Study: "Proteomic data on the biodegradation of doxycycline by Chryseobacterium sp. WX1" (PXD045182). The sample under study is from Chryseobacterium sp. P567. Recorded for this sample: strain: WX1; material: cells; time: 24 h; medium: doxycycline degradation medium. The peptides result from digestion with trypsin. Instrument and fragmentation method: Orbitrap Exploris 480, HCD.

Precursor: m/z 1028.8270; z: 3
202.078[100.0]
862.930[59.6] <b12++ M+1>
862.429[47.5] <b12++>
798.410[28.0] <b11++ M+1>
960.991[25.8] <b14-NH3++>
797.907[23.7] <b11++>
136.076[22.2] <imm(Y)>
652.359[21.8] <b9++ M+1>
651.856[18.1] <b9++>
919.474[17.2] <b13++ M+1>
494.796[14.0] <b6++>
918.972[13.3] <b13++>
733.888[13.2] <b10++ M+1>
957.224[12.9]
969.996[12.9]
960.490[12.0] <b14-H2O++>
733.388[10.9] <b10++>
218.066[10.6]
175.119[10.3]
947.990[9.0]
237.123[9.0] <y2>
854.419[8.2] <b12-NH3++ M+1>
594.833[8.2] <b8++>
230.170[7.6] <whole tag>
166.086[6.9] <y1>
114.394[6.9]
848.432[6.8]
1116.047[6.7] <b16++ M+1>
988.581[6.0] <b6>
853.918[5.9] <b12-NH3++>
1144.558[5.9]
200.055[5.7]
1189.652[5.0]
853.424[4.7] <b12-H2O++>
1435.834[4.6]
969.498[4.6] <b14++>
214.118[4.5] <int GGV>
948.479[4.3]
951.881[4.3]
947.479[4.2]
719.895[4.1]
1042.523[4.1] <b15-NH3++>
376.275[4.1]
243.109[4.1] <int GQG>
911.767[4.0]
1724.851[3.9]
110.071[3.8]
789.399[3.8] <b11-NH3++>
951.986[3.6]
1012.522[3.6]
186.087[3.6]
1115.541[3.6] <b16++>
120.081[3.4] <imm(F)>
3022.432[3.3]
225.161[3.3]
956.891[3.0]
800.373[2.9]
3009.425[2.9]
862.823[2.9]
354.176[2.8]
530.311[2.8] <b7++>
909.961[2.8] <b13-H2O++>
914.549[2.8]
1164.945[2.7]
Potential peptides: {"(+229.16)-K(+229.16)ASGADAENYEEITYEGYGQGGVAF": "90%"}
PTMs: a TMT 6/10/11-plex tag on the N-terminus and a TMT 6/10/11-plex tag on K1
Theoretical neutral mass: 3083.4766 Da
Explained intensity: 62%
Cleavages seen: 12 of 24
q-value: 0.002